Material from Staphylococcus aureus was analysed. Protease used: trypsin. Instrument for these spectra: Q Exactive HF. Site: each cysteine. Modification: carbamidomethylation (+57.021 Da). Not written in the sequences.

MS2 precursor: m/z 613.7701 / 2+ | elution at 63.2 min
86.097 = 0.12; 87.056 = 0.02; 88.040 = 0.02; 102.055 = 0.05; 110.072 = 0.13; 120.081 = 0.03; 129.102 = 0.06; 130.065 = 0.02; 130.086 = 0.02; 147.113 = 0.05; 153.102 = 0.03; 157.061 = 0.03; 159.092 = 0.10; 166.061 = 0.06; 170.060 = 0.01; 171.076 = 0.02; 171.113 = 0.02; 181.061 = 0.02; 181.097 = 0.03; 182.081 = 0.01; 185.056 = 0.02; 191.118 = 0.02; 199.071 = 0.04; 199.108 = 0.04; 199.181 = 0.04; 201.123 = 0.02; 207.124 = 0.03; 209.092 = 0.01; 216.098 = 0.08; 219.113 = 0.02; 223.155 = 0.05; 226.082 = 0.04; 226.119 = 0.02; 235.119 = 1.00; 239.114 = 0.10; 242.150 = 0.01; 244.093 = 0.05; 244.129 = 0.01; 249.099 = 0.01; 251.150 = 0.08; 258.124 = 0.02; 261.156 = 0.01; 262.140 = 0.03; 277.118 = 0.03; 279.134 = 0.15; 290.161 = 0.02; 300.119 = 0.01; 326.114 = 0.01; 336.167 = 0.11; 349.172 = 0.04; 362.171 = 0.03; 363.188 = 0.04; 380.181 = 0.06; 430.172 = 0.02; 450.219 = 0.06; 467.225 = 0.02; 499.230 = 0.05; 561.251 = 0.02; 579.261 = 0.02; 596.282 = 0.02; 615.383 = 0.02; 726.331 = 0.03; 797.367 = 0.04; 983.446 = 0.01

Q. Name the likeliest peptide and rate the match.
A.
- NEWAFETSDK	99%

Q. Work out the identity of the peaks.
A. 147.113 -> y1 | 262.140 -> y2 | 349.172 -> y3 | 450.219 -> y4 | 579.261 -> y5 | 726.331 -> y6 | 797.367 -> y7 | 983.446 -> y8 | 244.093 -> b2 | 430.172 -> b3 | 129.102 -> y1-H2O | 130.086 -> y1-NH3 | 244.129 -> y2-H2O | 561.251 -> y5-H2O | 226.082 -> b2-H2O | 87.056 -> a1 | 216.098 -> a2 | 88.040 -> immonium D | 102.055 -> immonium E | 120.081 -> immonium F | 159.092 -> immonium W

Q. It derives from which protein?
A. Methionine aminopeptidase (map, P0A078), residues 217 to 226.

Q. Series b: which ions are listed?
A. b2 and b3.

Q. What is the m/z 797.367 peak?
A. The ion observed at m/z 797.367 is y7. It represents the last 7 residues (AFETSDK), charge 1+.

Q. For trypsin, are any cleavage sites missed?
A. No, none.